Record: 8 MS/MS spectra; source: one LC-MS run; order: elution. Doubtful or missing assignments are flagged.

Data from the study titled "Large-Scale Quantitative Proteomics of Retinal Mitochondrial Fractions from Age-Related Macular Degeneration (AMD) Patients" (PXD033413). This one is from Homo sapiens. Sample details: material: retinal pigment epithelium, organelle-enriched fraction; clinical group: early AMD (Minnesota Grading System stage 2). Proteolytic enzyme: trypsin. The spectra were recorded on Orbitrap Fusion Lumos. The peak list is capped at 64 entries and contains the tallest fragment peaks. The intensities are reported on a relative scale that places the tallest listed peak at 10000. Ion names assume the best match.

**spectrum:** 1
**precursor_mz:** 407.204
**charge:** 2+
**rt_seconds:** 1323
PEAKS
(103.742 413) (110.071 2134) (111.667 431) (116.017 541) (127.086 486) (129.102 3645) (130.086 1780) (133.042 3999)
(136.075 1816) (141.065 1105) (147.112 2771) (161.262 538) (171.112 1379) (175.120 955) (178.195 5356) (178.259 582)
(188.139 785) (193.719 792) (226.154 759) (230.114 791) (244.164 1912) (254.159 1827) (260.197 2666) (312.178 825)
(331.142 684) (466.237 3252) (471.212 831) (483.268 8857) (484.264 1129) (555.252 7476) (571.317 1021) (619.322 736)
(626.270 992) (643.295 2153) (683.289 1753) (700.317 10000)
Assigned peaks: y2 +PN = 230.114; y4 +PR = 483.268; y5 +C[+57.0215] = 643.295; y6 +G = 700.317; b2 +IG = 171.112; b3 +C[+57.0215] = 331.142; y4-NH3 = 466.237; y5-NH3 = 626.270; y6-NH3 = 683.289; internal-GC[+57.0215]PR = 471.212; imm. C(cam) = 133.042
Putative peptide: IGC[+57.0215]PRPN
Conf.: very likely, 95%
Could also be: none found
Formula: C33H56N12O10S; Organism: Homo sapiens; Residues the ladder does not order: P4-R5, P6-N7

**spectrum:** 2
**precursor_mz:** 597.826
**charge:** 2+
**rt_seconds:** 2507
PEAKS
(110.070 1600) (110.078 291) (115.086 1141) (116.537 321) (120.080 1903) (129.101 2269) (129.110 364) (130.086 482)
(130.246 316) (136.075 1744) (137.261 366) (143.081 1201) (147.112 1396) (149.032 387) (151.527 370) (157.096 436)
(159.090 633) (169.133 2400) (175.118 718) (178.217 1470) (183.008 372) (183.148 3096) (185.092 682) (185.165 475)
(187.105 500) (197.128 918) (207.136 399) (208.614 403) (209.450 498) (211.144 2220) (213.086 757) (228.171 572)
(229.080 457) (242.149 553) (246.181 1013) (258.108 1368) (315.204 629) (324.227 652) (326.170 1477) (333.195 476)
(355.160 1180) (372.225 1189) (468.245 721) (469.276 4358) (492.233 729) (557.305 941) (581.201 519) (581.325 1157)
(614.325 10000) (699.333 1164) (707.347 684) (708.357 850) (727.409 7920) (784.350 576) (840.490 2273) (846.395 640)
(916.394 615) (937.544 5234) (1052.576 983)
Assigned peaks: y1 +K = 147.112; y3 +PA = 315.204; y4 +G = 372.225; y6 +GQ = 557.305; y7 +G = 614.325; y8 +L = 727.409; y9 +L = 840.490; y10 +P = 937.544; y10²⁺ = 469.276; y11 +D = 1052.576; b2 +AA = 143.081; b3 +D = 258.108; b4 +P = 355.160; b5 +L = 468.245; b6 +L = 581.325; y1-H2O = 129.101; y1-NH3 = 130.086; a2 = 115.086; internal-PL-CO = 183.148; internal-DP-CO = 185.092; internal-PL = 211.144; internal-DP = 213.086; internal-PLL = 324.227; internal-DPL = 326.170
Putative peptide: AADPLLGGQGPAK
Conf.: near certain, 99%
Could also be: none found
Formula: C52H87N15O17; Organism: Homo sapiens; Residues the ladder does not order: G8-Q9, P11-A12

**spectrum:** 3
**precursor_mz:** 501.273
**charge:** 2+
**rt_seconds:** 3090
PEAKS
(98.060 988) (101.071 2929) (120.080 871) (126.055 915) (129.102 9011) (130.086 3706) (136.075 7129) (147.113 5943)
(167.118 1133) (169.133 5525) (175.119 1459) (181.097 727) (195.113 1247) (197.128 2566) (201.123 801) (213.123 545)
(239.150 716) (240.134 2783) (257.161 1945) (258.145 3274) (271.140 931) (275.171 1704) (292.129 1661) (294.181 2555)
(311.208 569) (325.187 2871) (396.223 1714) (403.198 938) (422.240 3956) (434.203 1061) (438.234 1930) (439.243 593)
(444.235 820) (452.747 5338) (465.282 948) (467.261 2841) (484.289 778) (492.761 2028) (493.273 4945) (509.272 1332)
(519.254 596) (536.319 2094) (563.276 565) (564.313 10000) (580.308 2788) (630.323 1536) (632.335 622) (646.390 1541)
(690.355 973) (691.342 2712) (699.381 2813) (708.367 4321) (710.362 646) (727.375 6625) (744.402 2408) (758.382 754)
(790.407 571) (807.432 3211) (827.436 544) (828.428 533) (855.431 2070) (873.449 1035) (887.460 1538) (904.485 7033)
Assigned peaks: y1 +K = 147.113; y2 +Q = 275.171; y3 +Y = 438.234; y4 +A = 509.272; y5 +A = 580.308; y6 +Q = 708.367; y7 +V = 807.432; y8 +P = 904.485; y8²⁺ = 452.747; b2 +PP = 195.113; b3 +V = 294.181; b4 +Q = 422.240; b5 +A = 493.273; b6 +A = 564.313; b7 +Y = 727.375; b8 +Q = 855.431; y1-H2O = 129.102; y1-NH3 = 130.086; y2-H2O = 257.161; y2-NH3 = 258.145; y5-NH3 = 563.276; y6-NH3 = 691.342; y7-NH3 = 790.407; y8-NH3 = 887.460; y8-NH3²⁺ = 444.235; a2 = 167.118; a5 = 465.282; a6 = 536.319; a7 = 699.381; a8 = 827.436; precursor-NH3²⁺ = 492.761; internal-PV-CO = 169.133; internal-PV = 197.128; internal-QAA = 271.140; internal-YQ = 292.129; internal-PVQ = 325.187; internal-PVQA = 396.223; internal-QAAY = 434.203; internal-PVQAA = 467.261; internal-PVQAAY = 630.323; imm. Q = 101.071; imm. Y = 136.075
Putative peptide: PPVQAAYQK
Conf.: near certain, 99%
Could also be: none found
Formula: C46H72N12O13; Organism: Homo sapiens; Residues the ladder does not order: none

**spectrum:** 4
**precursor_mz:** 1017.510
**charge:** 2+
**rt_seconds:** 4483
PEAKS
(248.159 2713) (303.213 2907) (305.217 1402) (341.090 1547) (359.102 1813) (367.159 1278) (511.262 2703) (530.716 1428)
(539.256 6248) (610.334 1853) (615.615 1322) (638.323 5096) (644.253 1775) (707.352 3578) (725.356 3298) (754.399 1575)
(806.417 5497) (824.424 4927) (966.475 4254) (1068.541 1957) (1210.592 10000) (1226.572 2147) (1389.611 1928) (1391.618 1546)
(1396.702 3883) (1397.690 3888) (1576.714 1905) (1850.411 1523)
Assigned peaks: y2 +TK = 248.159; y6 = 754.399; y8 +PD = 966.475; y10 +PF = 1210.592; y12 +SV = 1396.702; b6 = 539.256; b7 +V = 638.323; b8 +S = 725.356; b9 +V = 824.424; b11 +PF = 1068.541; b8-H2O = 707.352; b9-H2O = 806.417; a6 = 511.262
Putative peptide: VTGSGHVSVPFPDTYEITK
Conf.: very likely, 90%
Could also be: none found
Formula: C92H140N22O30; Organism: Homo sapiens; Residues the ladder does not order: V1-H6, P10-F11, P12-D13, T14-I17, T18-K19

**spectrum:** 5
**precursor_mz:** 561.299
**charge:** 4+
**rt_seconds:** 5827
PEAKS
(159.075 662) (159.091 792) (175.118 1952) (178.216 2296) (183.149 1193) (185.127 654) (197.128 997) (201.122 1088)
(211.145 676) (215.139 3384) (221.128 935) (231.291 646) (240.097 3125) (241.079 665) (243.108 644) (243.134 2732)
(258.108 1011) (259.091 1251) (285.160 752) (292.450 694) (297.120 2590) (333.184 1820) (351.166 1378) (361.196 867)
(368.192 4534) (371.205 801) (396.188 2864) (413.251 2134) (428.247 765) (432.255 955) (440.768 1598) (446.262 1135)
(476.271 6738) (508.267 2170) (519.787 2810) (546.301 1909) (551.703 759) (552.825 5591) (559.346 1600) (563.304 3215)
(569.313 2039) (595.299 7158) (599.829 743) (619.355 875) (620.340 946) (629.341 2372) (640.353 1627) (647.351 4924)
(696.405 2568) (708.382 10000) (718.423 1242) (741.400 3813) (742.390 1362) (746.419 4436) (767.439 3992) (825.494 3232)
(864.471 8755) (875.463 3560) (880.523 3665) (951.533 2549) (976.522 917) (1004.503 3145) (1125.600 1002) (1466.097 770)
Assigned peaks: y1 +R = 175.118; y3 +TG = 333.184; y4 +V = 432.255; y5 +H = 569.313; y5²⁺ = 285.160; y6 +A = 640.353; y7 +T = 741.400; y7²⁺ = 371.205; y9 +PL = 951.533; y9²⁺ = 476.271; y10²⁺ +S = 519.787; y11 +S = 1125.600; y11²⁺ = 563.304; b4 = 546.301; b5 +T = 647.351; b6 +V = 746.419; b7 +E = 875.463; b8 +E = 1004.503; b5-H2O = 629.341; b13-H2O²⁺ = 742.390; internal-PLTAHV = 619.355
Putative peptide: [+27.9949]-KLFETVEELSSPLTAHVTGR
Conf.: toss-up, 60%
Could also be: KLFET[+27.9949]VEELSSPLTAHVTGR [long shot, 20%]
Localization is not certain.

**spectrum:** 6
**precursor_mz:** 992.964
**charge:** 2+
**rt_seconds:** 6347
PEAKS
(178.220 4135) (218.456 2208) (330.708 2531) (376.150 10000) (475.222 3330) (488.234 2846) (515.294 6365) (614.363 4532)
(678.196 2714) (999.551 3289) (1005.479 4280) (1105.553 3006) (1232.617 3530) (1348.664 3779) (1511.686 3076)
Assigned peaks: y5 = 515.294; y6 +V = 614.363; y11 = 1232.617; b3 +PYD = 376.150; b4 +V = 475.222
Putative peptide: PYDVYDQVEFDVPVGSR
Conf.: very likely, 90%
Could also be: none found
Formula: C90H129N21O30; Organism: Homo sapiens; Residues the ladder does not order: P1-D3, Y5-D6, Q7-D11, P13-R17

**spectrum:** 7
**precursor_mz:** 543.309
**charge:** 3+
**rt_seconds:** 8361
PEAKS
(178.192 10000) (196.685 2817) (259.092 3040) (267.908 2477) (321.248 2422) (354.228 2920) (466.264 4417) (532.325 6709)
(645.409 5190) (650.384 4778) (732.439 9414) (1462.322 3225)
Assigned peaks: y4 = 532.325; y5 +L = 645.409; y6 +S = 732.439
Putative peptide: GALQAVDQLSLFRPL
Conf.: toss-up, 60%
Could also be: none found

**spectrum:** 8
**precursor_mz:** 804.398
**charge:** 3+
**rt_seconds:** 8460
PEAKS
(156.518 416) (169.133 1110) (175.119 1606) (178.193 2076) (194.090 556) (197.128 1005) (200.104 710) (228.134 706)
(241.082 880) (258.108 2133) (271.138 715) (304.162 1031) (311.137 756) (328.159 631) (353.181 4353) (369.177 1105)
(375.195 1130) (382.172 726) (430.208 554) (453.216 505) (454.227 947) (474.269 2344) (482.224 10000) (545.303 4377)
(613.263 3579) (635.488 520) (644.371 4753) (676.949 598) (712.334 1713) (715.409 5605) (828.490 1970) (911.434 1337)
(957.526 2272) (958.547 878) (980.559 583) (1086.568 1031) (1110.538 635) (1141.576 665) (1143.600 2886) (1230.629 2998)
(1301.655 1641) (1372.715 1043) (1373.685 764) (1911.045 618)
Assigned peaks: y1 +R = 175.119; y2 +E = 304.162; y3 +A = 375.195; y4 +V = 474.269; y5 +A = 545.303; y6 +V = 644.371; y7 +A = 715.409; y8 +L = 828.490; y9 +E = 957.526; y10 +E = 1086.568; y11 +G = 1143.600; y12 +S = 1230.629; y13 +A = 1301.655; y14 +A = 1372.715; y22²⁺ = 1141.576; b4 = 482.224; b5 +M = 613.263; b6 +V = 712.334; b8 +QA = 911.434; b10 +QA = 1110.538; b3-H2O = 353.181; a4 = 454.227; internal-QA = 200.104; internal-VQ = 228.134; internal-AQA = 271.138; internal-QAQ = 328.159; internal-MVQA = 430.208
Putative peptide: ELQE[-18.0106]MVQAQAASGEELAVAVAER
Conf.: toss-up, 60%
Could also be: E[-18.0106]LQEMVQAQAASGEELAVAVAER [long shot, 15%]
Localization is not certain.